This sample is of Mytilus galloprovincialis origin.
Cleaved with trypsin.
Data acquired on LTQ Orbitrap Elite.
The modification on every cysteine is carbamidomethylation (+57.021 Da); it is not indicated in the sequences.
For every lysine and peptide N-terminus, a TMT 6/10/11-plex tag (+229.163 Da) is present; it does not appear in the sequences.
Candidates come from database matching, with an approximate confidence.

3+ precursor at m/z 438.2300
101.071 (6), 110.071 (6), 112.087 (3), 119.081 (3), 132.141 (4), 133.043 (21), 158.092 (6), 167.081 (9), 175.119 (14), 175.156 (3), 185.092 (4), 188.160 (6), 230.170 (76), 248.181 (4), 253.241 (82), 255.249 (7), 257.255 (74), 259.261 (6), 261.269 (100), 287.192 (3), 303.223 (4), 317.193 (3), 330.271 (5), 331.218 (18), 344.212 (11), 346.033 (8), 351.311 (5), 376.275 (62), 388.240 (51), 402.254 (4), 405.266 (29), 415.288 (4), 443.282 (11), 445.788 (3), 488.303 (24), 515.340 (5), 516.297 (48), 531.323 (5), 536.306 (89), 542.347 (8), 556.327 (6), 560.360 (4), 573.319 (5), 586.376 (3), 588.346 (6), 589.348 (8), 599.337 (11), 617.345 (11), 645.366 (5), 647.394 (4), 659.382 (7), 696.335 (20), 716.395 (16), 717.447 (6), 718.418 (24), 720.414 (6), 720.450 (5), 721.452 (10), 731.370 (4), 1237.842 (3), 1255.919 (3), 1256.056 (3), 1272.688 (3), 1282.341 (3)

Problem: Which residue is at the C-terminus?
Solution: K (lysine).

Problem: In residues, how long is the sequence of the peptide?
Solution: Length: 7 residues.

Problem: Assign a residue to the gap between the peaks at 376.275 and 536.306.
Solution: Gap: 160.031 | Match: cysteine (C) with carbamidomethylation | Residue mass: 160.031

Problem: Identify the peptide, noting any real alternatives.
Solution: TGQTCCK (0.98)

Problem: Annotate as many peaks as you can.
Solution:
mz,ion
376.275,y1 +K
536.306,y2 +C
696.335,y3 +C
331.218,b1 +T
388.240,b2 +G
516.297,b3 +Q
617.345,b4 +T
599.337,b4-H2O
303.223,a1
488.303,a3
589.348,a4
101.071,imm Q
133.043,imm C(cam)
230.170,intact tag

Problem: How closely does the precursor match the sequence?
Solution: Taking 438.2300 as the calculated m/z, the error equals +0.1 ppm.